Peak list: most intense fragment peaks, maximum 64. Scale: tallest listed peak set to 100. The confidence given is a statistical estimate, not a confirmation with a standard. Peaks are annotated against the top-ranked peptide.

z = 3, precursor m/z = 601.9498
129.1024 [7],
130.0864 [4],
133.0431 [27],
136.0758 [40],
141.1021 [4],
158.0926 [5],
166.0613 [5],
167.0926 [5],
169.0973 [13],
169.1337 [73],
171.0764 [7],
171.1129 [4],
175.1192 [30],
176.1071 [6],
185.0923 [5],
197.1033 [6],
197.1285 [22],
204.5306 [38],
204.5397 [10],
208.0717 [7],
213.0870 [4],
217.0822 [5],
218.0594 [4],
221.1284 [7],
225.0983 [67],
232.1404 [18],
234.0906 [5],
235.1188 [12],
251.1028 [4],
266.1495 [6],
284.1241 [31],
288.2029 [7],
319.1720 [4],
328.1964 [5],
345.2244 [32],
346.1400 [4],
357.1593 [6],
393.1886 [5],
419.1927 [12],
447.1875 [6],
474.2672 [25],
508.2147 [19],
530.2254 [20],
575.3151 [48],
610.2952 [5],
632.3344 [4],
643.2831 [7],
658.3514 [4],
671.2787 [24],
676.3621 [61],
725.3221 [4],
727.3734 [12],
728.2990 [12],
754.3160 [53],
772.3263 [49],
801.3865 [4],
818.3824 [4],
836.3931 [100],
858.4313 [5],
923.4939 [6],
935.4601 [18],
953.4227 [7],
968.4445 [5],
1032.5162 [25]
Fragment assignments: {"immonium C(cam)": 133.0431, "immonium Y": 136.0758, "int PA-CO": 141.1021, "y1-NH3": 158.0926, "int PA": 169.0973, "int PV-CO": 169.1337, "int LG": 171.1129, "y1": 175.1192, "a2": 197.1033, "int PV": 197.1285, "b2": 225.0983, "y2": 232.1404, "int HP": 235.1188, "int PAD": 284.1241, "y3-NH3": 328.1964, "y3": 345.2244, "int PVC[Carbamidomethyl]": 357.1593, "b4": 393.1886, "int PADY": 447.1875, "y4": 474.2672, "b5": 508.2147, "y5": 575.3151, "a6": 643.2831, "y6-H2O": 658.3514, "b6": 671.2787, "y6": 676.3621, "b7-H2O": 754.3160, "b7": 772.3263, "y7-H2O": 818.3824, "y7": 836.3931, "y8": 935.4601, "b9": 968.4445, "y9": 1032.5162}
Likeliest peptide: SHPADYTPVC[Carbamidomethyl]TTELGR
Confidence: 99%
Alternative assignments: none in contention
Modifications: carbamidomethylation on C10 | Chemical formula: C76H118N22O27S | Calculated monoisotopic mass: 1802.8257 Da | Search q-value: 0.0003 | Precursor neutral mass: 1802.828 Da | Specificity: one end was not made by the enzyme

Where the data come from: The digest was prepared with trypsin. Data were collected on Q Exactive.